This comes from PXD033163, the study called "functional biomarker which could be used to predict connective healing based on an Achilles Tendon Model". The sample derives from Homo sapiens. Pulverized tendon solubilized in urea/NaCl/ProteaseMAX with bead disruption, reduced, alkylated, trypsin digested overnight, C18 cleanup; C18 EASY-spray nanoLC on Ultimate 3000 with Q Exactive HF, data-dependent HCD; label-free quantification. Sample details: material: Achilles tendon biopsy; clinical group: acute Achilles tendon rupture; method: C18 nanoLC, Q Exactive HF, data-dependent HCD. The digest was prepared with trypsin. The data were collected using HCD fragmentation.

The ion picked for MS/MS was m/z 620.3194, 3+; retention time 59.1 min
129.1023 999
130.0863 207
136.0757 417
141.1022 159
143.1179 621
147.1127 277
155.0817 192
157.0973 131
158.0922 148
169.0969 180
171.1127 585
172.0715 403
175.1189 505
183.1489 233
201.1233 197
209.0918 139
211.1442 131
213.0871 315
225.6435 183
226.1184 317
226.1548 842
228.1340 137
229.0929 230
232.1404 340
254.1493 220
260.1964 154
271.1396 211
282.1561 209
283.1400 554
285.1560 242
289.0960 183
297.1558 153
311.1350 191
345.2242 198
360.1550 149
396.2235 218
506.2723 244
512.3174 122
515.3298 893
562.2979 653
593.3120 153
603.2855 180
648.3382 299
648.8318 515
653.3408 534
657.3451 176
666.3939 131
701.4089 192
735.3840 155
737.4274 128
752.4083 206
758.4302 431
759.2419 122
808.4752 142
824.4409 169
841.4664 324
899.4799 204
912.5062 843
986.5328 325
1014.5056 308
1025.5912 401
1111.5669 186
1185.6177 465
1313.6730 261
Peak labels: 143.1179 [a1]; 158.0922 [y1-NH3]; 171.1127 [b1]; 175.1189 [y1]; 228.1340 [b2]; 229.0929 [int GNG]; 232.1404 [y2]; 271.1396 [int NGV]; 285.1560 [int GVQ]; 345.2242 [y3]; 515.3298 [y5]; 701.4089 [y6]; 758.4302 [y7]
Peptide matches:
* [Carbamidomethyl]-LGNGVQC[Carbamidomethyl]LAMGWGLLGR [60%]
* LGNGVQC[Carbamidomethyl]LAM[Carbamidomethyl]GWGLLGR [10%]
The doubt is over which residue is modified.
Precursor neutral mass: 1857.936 Da